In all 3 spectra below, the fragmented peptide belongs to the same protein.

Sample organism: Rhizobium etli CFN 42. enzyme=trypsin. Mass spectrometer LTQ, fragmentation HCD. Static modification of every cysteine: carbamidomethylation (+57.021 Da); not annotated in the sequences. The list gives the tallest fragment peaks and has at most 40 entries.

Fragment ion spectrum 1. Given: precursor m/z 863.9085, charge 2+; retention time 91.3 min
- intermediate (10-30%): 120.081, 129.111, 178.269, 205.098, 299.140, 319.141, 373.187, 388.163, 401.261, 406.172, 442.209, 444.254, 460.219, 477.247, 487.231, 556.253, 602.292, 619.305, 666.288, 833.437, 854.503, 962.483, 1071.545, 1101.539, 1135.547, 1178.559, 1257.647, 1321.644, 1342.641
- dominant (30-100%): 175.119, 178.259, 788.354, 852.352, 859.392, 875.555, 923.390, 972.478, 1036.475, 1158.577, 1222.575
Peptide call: FGNSVSVIAGEGTGM(+15.99)ER
Probability correct: 99%
Assignments:
y1 +R 175.119
y6 666.288
y8 +GE 852.352
y9 +A 923.390
y10 +I 1036.475
y11 +V 1135.547
y12 +S 1222.575
y13 +V 1321.644
b2 +FG 205.098
b3 +N 319.141
b4 +S 406.172
y6-CH4SO 602.292
y8-CH4SO 788.354
y9-CH4SO 859.392
y10-CH4SO 972.478
y11-CH4SO 1071.545
y12-CH4SO 1158.577
y13-CH4SO 1257.647
b4-H2O 388.163
b5-H2O 487.231
Imm-F 120.081

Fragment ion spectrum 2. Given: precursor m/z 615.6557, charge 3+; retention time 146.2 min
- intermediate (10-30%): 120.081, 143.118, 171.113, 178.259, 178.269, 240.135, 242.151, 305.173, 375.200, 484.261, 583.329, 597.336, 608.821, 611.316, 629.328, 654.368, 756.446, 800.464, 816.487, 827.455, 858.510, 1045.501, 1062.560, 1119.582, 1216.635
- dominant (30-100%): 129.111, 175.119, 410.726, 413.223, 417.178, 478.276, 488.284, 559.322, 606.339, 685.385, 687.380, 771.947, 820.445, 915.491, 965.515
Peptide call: VASVSANPGFDLQALAER
Probability correct: 99%
Assignments:
y1 +R 175.119
y3 +AE 375.200
y4 +L 488.284
y5 +A 559.322
y6 +Q 687.380
y7 +L 800.464
y8 +D 915.491
y9 +F 1062.560
y10 +G 1119.582
y11 +P 1216.635
y11++ 608.821
b2 +VA 171.113
b7 629.328
b11 1045.501
b3-H2O 240.135
b7-H2O 611.316
a2 143.118
internal LQ 242.151
internal PGFD 417.178
Imm-F 120.081

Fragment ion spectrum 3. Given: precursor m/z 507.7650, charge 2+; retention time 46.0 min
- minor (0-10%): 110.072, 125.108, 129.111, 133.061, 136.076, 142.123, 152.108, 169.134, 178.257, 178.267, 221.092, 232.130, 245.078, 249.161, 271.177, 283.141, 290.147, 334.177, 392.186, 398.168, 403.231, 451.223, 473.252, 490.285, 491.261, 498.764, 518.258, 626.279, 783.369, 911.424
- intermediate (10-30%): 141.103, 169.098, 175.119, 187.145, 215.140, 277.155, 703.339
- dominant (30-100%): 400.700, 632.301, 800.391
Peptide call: LTPANDIDR
Probability correct: 99%
Assignments:
y1 +R 175.119
y2 +D 290.147
y3 +I 403.231
y4 +D 518.258
y5 +N 632.301
y6 +A 703.339
y7 +P 800.391
y7++ 400.700
y8++ +T 451.223
b2 +LT 215.140
y7-NH3 783.369
y7-NH3++ 392.186
a2 187.145
precursor-H2O++ 498.764
internal PA-CO 141.103
internal PA 169.098
internal PAN 283.141
internal PAND 398.168
internal PANDID 626.279

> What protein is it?
Modulator of DNA gyrase protein (pmbA, Q2KBY4).

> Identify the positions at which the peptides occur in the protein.
VASVSANPGFDLQALAER (69-86), FGNSVSVIAGEGTGMER (177-193), LTPANDIDR (421-429).

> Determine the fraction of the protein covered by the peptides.
That is 44 of 448 residues, so 10%.